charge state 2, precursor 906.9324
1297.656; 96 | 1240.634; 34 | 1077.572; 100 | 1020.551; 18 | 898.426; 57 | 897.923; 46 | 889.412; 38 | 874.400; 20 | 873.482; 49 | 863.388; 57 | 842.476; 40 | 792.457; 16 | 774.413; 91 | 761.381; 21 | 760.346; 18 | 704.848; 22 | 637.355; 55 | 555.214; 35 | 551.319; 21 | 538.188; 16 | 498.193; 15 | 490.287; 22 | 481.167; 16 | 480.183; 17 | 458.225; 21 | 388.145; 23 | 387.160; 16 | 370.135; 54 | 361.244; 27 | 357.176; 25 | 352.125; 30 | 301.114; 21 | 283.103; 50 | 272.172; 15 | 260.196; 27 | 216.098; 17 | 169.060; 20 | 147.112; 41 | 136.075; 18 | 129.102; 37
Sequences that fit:
#1 EGNSQGYGFVHFETLK (confident)
Mods: none; Molecular formula: C82H117N21O26; Calculated monoisotopic mass: 1811.8479 Da; Measured neutral mass: 1811.850 Da; Residues the ladder does not order: E1-N3
Assignments:
m/z 129.102: y1-H2O
m/z 136.075: imm Y
m/z 147.112: y1
m/z 169.060: b2-H2O
m/z 216.098: int. SQ
m/z 260.196: y2
m/z 283.103: b3-H2O
m/z 301.114: b3
m/z 361.244: y3
m/z 370.135: b4-H2O
m/z 387.160: int. GNSQ
m/z 388.145: b4
m/z 490.287: y4
m/z 498.193: b5-H2O
m/z 555.214: b6-H2O
m/z 637.355: y5
m/z 704.848: y12-NH3^2+
m/z 774.413: y6
m/z 873.482: y7
m/z 897.923: prec-H2O^2+
m/z 898.426: prec-H2O^2+ 13C
m/z 1020.551: y8
m/z 1077.572: y9
m/z 1240.634: y10
m/z 1297.656: y11

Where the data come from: The sample: organism: Aurantiochytrium limacinum; strain: ATCC MYA-1381. Proteins were cut into peptides with trypsin. Instrument: Orbitrap Fusion Lumos; fragmentation: HCD.